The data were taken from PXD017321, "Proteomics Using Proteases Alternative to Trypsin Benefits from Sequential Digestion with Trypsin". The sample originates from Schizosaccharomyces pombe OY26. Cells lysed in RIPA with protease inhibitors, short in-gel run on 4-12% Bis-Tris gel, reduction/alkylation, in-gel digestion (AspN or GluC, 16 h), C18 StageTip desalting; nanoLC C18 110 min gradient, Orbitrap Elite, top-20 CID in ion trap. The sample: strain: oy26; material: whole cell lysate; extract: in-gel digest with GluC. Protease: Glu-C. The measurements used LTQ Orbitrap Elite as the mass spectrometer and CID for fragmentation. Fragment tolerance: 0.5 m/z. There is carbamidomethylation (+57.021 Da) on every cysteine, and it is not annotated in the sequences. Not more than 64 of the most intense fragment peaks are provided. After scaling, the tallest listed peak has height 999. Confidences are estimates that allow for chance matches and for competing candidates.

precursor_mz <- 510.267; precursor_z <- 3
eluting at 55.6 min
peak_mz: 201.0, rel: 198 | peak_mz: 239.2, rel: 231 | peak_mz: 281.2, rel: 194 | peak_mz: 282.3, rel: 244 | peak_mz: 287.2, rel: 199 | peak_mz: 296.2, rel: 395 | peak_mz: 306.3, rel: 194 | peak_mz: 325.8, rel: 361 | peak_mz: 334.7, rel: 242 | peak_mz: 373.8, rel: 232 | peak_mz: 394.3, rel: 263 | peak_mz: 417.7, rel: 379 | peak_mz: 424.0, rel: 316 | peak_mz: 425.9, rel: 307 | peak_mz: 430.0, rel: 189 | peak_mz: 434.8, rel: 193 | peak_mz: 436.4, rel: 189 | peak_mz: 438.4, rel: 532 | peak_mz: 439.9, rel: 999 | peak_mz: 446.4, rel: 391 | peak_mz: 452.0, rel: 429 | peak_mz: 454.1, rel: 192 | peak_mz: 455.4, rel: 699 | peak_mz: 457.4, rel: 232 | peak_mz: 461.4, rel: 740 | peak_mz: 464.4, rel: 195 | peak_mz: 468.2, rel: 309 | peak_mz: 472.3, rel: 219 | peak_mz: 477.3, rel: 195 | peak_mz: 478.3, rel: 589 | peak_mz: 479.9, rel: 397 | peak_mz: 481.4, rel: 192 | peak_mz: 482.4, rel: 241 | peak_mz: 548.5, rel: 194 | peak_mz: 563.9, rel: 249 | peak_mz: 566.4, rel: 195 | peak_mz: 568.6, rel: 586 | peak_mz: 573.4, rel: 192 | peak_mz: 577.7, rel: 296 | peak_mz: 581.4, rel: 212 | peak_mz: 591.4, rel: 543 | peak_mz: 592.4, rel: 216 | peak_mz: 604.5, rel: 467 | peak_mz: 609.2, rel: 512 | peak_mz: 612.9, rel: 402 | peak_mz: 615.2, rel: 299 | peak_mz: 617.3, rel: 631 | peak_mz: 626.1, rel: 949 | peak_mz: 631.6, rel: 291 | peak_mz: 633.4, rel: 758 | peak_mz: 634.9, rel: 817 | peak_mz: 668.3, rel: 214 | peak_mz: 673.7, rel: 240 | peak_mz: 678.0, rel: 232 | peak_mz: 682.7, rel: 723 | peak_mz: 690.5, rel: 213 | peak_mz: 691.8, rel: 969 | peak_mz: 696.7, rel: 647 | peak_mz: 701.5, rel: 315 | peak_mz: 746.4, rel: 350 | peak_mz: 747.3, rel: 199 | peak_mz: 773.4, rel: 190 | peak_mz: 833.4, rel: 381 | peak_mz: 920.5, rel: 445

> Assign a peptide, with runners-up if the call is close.
HTEKISSLEKDLE, probability 0.99

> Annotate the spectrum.
b2 239.2, y6^2 373.8, y7^2 417.7, b10^2 577.7, y10^2 or a5 581.4, b5 609.2, y5-18 615.2, y5 633.4, b11^2 634.9, b12^2 691.8, y12^2 696.7, y6 746.4, y6 M+1 747.3, y7 833.4, y8 920.5

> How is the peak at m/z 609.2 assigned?
The ion b5 gives the peak at m/z 609.2; it corresponds to the first 5 residues (HTEKI), charge 1+.

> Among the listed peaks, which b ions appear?
b2, b5, b10, b11 and b12.